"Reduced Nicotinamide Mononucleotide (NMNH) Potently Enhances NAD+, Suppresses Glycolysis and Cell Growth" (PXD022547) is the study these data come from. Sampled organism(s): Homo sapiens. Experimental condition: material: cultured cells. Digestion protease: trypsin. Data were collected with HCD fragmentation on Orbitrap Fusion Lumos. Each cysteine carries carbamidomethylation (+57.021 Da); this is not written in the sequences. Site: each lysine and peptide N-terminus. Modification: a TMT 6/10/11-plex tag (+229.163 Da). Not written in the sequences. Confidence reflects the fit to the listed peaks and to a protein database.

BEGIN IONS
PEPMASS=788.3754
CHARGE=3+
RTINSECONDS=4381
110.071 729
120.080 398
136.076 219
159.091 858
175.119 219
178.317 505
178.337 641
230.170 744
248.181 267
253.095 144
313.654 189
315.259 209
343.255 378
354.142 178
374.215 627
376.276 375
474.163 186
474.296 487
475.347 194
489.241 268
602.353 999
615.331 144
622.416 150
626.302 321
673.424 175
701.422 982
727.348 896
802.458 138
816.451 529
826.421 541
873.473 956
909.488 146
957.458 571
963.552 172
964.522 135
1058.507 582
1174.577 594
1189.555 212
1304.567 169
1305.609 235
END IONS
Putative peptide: IMQVN[Deamidated]GWDMTMVTHDQAR (confident, 99%)
PTMs: deamidation on N5
Elemental formula: C97[13C]4H160N27[15N]O31S3
Mass error: -1.2 ppm
Cleavages seen: 16 of 17
From protein: Tax1-binding protein 3 (TAX1BP3, O14907)
Species: Homo sapiens
Residues whose order the peaks leave open: Q16-A17
Marked peaks: immonium H 110.071, immonium W 159.091, y1 175.119, cleaved tag 230.170, internal-HD 253.095, y5^2 313.654, a1 315.259, b1 343.255, internal-THD 354.142, y3 374.215, internal-N[Deamidated]GWD 474.163, b2 474.296, y4 489.241, b3 602.353, y5 626.302, a4 673.424, b4 701.422, y6 727.348, b5 816.451, y7 826.421, b6 873.473, y8 957.458, y9 1058.507, b8 1174.577, y10 1189.555, y11 1304.567, b9 1305.609